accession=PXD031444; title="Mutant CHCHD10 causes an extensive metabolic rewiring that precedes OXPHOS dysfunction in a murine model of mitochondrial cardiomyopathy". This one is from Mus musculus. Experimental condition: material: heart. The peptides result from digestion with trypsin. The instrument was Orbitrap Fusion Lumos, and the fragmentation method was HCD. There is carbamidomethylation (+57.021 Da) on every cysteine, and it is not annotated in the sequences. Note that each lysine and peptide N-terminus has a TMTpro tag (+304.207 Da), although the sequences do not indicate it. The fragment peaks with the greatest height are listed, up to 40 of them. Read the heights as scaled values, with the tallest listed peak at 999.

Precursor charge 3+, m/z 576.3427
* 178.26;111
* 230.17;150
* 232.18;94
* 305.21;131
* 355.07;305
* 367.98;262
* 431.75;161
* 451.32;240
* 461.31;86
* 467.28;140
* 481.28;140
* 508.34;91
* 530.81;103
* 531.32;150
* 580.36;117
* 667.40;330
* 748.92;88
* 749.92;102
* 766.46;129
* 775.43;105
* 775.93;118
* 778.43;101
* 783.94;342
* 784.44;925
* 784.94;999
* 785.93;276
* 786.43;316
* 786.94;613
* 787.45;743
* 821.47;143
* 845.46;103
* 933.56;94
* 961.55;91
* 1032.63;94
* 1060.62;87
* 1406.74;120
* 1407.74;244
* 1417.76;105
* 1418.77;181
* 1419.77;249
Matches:
  RSWQVVSEK (0.99)
Molecular formula: C65[13C]14H129N17[15N]4O21; Mass error: +2.3 ppm; Matched intensity: 23%; Cleavages seen: 6 of 8; Species: Mus musculus; Observed mass: 1726.006 Da
Peak identities: intact tag (305.21); b4(2+) (431.75); y1 (451.32); b1 (461.31); b5(2+) (481.28); b6(2+) (530.81); b2-NH3 (531.32); y2 (580.36); y3 (667.40); y4 (766.46); b4-NH3 (845.46); a5 (933.56); b5 (961.55); a6 (1032.63); b6 (1060.62)